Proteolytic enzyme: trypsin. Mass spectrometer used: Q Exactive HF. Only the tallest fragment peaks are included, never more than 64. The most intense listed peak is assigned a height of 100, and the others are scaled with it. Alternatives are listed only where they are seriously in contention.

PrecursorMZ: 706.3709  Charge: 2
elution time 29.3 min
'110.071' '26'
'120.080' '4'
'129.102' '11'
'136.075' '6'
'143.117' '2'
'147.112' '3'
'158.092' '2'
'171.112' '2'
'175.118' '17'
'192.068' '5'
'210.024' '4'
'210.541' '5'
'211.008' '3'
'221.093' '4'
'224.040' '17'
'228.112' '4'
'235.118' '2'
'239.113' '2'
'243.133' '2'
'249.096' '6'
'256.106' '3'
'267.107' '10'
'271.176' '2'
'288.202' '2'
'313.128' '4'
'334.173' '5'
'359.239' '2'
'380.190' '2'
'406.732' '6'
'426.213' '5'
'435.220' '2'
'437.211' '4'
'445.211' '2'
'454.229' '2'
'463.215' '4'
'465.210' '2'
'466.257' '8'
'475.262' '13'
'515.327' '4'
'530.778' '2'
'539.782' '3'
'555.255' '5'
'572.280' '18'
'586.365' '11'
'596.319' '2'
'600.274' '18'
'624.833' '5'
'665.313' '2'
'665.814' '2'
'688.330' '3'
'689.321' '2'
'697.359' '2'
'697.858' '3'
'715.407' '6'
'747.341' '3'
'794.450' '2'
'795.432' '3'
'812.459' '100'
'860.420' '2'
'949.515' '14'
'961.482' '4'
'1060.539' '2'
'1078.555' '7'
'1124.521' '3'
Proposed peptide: YGIEHPEAGVALR
Match probability: 99%
Formula: C63H98N18O19
Monoisotopic mass: 1410.7256 Da
Error: +1.2 ppm
Matched intensity: 79%
Termini: one end was not made by the enzyme
Order taken from the database: G9-V10
Peak identities: {"175.118": "y1", "288.202": "y2", "359.239": "y3", "515.327": "y5", "586.365": "y6", "715.407": "y7", "812.459": "y8", "406.732": "y8²⁺", "949.515": "y9", "475.262": "y9²⁺", "1078.555": "y10", "539.782": "y10²⁺", "596.319": "y11²⁺", "624.833": "y12²⁺", "221.093": "b2", "334.173": "b3", "463.215": "b4", "600.274": "b5", "1124.521": "b11", "158.092": "y1-NH3", "271.176": "y2-NH3", "794.450": "y8-H2O", "795.432": "y8-NH3", "466.257": "y9-H2O²⁺", "1060.539": "y10-H2O", "530.778": "y10-H2O²⁺", "445.211": "b4-H2O", "435.220": "a4", "572.280": "a5", "697.359": "p-H2O²⁺", "697.858": "p-NH3²⁺", "143.117": "internal-GI-CO", "171.112": "internal-GI", "235.118": "internal-HP", "239.113": "internal-EH-CO", "243.133": "internal-IE", "249.096": "internal-EH-H2O", "267.107": "internal-EH", "380.190": "internal-IEH", "437.211": "internal-GIEH", "454.229": "internal-PEAGV", "110.071": "immonium H", "136.075": "immonium Y"}